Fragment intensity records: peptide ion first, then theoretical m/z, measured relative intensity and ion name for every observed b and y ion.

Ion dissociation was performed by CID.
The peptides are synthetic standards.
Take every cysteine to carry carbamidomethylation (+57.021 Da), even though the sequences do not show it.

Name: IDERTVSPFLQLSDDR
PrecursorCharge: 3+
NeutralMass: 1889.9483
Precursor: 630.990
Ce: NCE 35
x: [229.1183,290.1459,303.1481,357.6927,358.1609,367.1774,401.2087,405.1729,423.7194,449.7351,492.2049,497.2536,514.2620,523.2693,545.7800,579.8113,589.2960,605.2889,615.3097,643.8406,689.3541,700.3826,714.3781,733.3475,743.8986,767.4046,801.4101,831.9259,846.4316,858.9256,889.4394,898.4629,993.5000,1045.5312,1090.5527,1158.6154,1177.5848,1286.6740]
rel: [2.0,10.0,1.0,1.0,8.0,4.0,2.0,16.0,11.0,3.0,77.0,4.0,5.0,22.0,30.0,37.0,13.0,56.0,5.0,35.0,2.0,100.0,11.0,36.0,23.0,2.0,29.0,5.0,10.0,5.0,4.0,2.0,2.0,17.0,3.0,9.0,1.0,2.0]
label: ["b2","y2","y5^2","b6^2","b3","y6^2","b7^2","y3","y7^2","b8^2","y4","y8^2","b4","b9^2","y9^2","b10^2","y10^2","y5","b5","b11^2","y12^2","b12^2","b6","y6","b13^2","y13^2","b7","y14^2","y7","b15^2","y15^2","b8","y8","b9","y9","b10","y10","b11"]

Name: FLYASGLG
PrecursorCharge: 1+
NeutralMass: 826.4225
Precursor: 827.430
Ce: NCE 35
x: [404.2140,424.2231,495.2602,567.2773,582.2922,639.3137,752.3978]
rel: [4.0,5.0,6.0,9.0,9.0,22.0,100.0]
label: ["y5","b3","b4","y6","b5","b6","b7"]

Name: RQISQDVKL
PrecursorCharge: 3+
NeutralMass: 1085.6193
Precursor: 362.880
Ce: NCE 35
x: [132.1019,199.6292,237.6497,243.1452,260.1969,285.1670,301.6790,307.1745,345.1951,398.2510,401.7371,414.2221,474.2922,478.2696,485.2831,602.3508,613.3416,689.3828,827.4370]
rel: [17.0,3.0,2.0,31.0,4.0,8.0,12.0,8.0,9.0,22.0,2.0,3.0,40.0,100.0,10.0,22.0,2.0,2.0,1.0]
label: ["y1","b3^2","y4^2","b4^2","y2","b2","y5^2","b5^2","y6^2","b3","y7^2","b7^2","y4","b8^2","b4","y5","b5","y6","b7"]

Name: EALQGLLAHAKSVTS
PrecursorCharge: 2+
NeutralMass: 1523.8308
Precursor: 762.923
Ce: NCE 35
x: [314.1711,393.1980,442.2296,457.2587,467.2613,499.2511,521.2930,542.3115,566.8273,592.3301,606.3408,610.3433,612.3351,659.8775,662.8828,698.4014,710.4014,725.4192,729.3890,796.4564,800.4261,913.5101,933.5153,1004.5524,1026.5942,1083.6157,1132.6473,1211.6743,1219.6793,1318.7478]
rel: [5.0,4.0,6.0,2.0,2.0,4.0,22.0,4.0,12.0,48.0,11.0,25.0,12.0,89.0,24.0,8.0,100.0,14.0,40.0,13.0,48.0,35.0,24.0,29.0,7.0,35.0,29.0,4.0,4.0,8.0]
label: ["b3","y4","b4","y9^2","b9^2","b5","y5","y11^2","b11^2","y6","y12^2","b12^2","b6","b13^2","y13^2","y14^2","b14^2","b7","y7","b8","y8","y9","b9","b10","y10","y11","b11","y12","b12","b13"]